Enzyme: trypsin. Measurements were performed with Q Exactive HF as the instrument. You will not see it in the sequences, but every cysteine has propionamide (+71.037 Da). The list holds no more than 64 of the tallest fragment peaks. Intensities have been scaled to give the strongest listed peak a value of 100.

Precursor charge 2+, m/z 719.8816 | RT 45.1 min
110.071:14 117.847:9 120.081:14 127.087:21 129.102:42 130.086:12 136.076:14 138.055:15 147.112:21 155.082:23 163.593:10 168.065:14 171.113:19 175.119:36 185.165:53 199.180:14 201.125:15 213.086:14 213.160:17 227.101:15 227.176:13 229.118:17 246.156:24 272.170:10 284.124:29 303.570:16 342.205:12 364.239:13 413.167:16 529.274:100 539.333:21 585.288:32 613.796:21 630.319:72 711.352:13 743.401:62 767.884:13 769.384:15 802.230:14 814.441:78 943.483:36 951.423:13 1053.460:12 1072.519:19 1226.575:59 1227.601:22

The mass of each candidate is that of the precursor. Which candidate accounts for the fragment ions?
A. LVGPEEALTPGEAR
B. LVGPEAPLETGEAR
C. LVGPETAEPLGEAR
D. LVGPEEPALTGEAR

Selected: A, LVGPEEALTPGEAR. The counts of b and y ions that match are 11 for A, 7 for B, 7 for C and 8 for D.

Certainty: 0.99
Explained peaks:
127.087,internal GP-CO
155.082,internal GP
175.119,y1
185.165,a2
213.160,b2
227.101,internal PE
246.156,y2
284.124,internal GPE
413.167,internal GPEE
529.274,y5
585.288,y11^2+
613.796,y12^2+
630.319,y6
743.401,y7
814.441,y8
943.483,y9
1072.519,y10